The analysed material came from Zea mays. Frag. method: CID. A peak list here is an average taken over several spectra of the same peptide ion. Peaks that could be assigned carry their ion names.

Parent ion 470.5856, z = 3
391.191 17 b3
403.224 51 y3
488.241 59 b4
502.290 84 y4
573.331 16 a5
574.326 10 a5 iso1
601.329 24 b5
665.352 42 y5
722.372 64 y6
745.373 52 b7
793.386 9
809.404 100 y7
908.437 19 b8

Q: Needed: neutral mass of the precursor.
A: Applying (m/z − 1.00728) × 3 yields 1408.735 Da.

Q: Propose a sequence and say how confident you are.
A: KDFPLSGYVEVR, confident

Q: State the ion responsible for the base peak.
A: At m/z 809.404: y7, corresponding to the last 7 residues (SGYVEVR), charge 1+.

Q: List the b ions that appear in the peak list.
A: b3, b4, b5, b7 and b8.

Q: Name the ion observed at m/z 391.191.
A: m/z 391.191: b3, the first 3 residues (KDF), charge 1+.

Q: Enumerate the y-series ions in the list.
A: y3, y4, y5, y6 and y7.